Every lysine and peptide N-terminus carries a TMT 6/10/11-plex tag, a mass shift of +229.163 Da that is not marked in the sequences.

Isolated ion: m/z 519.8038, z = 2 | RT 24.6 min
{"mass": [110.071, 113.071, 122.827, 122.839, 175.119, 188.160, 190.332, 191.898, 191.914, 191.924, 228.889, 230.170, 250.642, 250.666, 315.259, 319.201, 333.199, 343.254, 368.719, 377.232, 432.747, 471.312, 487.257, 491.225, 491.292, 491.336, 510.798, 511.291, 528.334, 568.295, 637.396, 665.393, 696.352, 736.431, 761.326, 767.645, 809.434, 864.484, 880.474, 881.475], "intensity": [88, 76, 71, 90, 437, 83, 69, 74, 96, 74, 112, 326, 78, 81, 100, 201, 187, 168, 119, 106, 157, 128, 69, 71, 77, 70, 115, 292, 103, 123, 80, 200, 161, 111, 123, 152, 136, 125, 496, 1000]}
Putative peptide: LQGHAQR [99%]
Theoretical neutral mass: 1037.5933 Da
Bonds covered: 6 of 6
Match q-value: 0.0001
Protein: Glyceraldehyde-3-phosphate dehydrogenase (gap, A0A0E3CRJ7)
Order taken from the database: none
Explained peaks: 110.071: H immonium, 175.119: y1, 230.170: cleaved tag, 315.259: a1, 333.199: b4²⁺, 343.254: b1, 368.719: b5²⁺, 432.747: b6²⁺, 471.312: b2, 510.798: precursor-H2O²⁺, 511.291: precursor-NH3²⁺, 528.334: b3, 568.295: y5, 637.396: a4, 665.393: b4, 696.352: y6, 736.431: b5, 864.484: b6

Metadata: Species of origin: Lacticaseibacillus rhamnosus. The study compares the proteomes of naturally secreted extracellular vesicles (EVs) and artificially generated cell-derived vesicles (CDVs) from a water kefir isolate of Lactobacillus rhamnosus. The vesicle types were also compared in antioxidant and anti-inflammatory cell assays. Six samples were TMT 6-plex labelled and pooled into one LC-MS/MS run. Recorded for this sample: strain: BS-Pro-8 (KCTC 15876BP); material: bacterial vesicles (extracellular vesicles and cell-derived vesicles, pooled); method: TMT 6-plex, nano-LC C18, Orbitrap Exploris 480; tmt channels: extracellular vesicles and cell-derived vesicles. The protease here was trypsin. Fragmentation type: HCD.